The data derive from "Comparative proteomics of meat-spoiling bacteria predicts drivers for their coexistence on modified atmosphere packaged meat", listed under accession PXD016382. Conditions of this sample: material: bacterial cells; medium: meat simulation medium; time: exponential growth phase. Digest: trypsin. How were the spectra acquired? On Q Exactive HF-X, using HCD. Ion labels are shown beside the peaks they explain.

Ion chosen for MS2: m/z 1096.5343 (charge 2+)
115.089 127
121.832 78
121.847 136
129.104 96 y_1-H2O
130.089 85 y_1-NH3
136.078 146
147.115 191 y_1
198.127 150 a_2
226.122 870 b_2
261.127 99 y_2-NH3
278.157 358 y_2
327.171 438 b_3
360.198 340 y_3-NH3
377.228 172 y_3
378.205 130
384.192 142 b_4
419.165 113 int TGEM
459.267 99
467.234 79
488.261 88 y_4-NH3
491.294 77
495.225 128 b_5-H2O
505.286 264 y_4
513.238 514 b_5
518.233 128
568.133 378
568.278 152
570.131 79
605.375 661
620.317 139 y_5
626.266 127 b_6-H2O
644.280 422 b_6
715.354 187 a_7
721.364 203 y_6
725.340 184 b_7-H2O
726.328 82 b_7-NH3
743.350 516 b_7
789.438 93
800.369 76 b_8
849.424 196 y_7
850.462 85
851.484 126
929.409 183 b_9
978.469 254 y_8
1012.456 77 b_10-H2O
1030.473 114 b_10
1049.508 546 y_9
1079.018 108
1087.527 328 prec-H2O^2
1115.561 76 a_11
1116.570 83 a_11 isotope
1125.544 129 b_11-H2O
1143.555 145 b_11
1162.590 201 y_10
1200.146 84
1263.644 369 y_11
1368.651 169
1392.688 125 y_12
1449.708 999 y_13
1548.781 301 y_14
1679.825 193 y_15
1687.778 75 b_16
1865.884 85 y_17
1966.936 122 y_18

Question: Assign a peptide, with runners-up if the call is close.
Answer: PQTGEMVGETIAEQTDQVMK
How sure: high

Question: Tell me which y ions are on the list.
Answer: y1, y2, y3, y4, y5, y6, y7, y8, y9, y10, y11, y12, y13, y14, y15, y17 and y18.

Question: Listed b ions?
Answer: b2, b3, b4, b5, b6, b7, b8, b9, b10, b11 and b16.